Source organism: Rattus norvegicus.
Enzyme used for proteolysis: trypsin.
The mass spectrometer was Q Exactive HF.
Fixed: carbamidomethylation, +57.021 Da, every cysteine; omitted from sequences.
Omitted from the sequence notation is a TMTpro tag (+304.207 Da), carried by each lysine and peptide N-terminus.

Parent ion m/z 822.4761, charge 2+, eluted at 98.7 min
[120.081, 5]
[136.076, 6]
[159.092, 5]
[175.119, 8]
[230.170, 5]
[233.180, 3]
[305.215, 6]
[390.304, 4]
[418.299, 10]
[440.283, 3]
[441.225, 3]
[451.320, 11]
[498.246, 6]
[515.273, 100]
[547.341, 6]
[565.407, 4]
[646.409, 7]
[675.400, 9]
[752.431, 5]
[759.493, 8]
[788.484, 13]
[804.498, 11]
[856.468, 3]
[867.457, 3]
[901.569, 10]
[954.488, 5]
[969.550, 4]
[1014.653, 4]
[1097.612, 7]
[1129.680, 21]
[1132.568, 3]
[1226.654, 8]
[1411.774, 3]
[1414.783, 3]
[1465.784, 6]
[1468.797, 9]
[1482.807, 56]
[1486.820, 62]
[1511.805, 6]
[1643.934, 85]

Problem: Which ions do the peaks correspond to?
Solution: 175.119 y1+ +R, 515.273 y4+ +GPW, 856.468 y7+ +LLD, 969.550 y8+ +L, 1097.612 y9+ +Q, 1226.654 y10+ +E, 418.299 b1+ +L, 547.341 b2+ +E, 675.400 b3+ +Q, 788.484 b4+ +L, 901.569 b5+ +L, 1014.653 b6+ +L, 1129.680 b7+ +D, 441.225 y3-NH3+, 498.246 y4-NH3+, 390.304 a1+, 1643.934 precursor+, 159.092 imm W, 305.215 cleaved tag

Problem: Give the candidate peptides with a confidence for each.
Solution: LEQLLLDGPWR 99%

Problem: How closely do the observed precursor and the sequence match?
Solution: Theoretical m/z = 822.4756, thus error = +0.6 ppm.

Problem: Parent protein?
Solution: Serine/threonine-protein kinase MRCK beta (Cdc42bpb, Q7TT49), residues 10 to 20.

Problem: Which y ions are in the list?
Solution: y1, y4, y7, y8, y9 and y10.

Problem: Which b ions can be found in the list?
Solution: b1, b2, b3, b4, b5, b6 and b7.